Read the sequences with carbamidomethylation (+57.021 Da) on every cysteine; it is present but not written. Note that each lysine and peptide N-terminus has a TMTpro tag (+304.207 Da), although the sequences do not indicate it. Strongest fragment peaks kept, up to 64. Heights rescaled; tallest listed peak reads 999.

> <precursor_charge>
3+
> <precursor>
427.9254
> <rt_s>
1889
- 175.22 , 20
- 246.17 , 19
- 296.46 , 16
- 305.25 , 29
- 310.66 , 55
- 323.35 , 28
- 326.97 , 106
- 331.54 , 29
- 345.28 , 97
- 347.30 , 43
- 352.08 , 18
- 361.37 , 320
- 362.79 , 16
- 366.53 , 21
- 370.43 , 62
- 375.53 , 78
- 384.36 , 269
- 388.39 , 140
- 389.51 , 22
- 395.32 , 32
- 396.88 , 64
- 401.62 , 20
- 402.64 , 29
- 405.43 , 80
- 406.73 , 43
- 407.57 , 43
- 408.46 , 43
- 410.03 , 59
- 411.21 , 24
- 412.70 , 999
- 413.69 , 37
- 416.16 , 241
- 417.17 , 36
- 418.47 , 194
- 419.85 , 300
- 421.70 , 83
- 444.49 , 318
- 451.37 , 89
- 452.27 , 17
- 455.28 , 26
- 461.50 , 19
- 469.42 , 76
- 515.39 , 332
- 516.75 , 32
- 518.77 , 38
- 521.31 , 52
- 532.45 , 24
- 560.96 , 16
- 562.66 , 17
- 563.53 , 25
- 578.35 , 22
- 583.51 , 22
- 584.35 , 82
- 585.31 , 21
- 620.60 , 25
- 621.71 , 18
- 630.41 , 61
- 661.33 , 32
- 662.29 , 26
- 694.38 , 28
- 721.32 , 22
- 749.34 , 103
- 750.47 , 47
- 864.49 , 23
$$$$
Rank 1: IPS(fo)HAVVAR (50%); alternatively none of these (50%)
Measured neutral mass: 1280.754 Da
Assigned peaks: 175.22 (y1), 246.17 (y2), 345.28 (y3), 444.49 (y4), 326.97 (y6 2+), 864.49 (y8), 418.47 (b1), 630.41 (b3), 419.85 (b5 2+), 469.42 (b6 2+), 384.36 (y7 2+ or b4 2+), 515.39 (y5 or b2)

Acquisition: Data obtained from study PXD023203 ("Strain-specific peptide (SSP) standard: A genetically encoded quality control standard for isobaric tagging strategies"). The origin of the sample is Mus musculus. Mouse liver proteins digested with trypsin, peptides labelled with TMTpro 16-plex, pooled 1:1 across channels, C18 SPE; Orbitrap Eclipse LC-MS with hrMS2, SPS-MS3 or RTS-MS3 acquisition, with or without FAIMS. The sample: material: liver; mixed channels: liver from 8 mouse strains (129S1/SvImJ, A/J, C57BL/6J, CAST/EiJ, NOD/ShiLtJ, NZO/HlLtJ, PWK/PhJ, WSB/EiJ). Proteins were proteolysed with trypsin. Instrument: Orbitrap Eclipse (fragmentation by CID). Fragment tolerance: 0.5 m/z.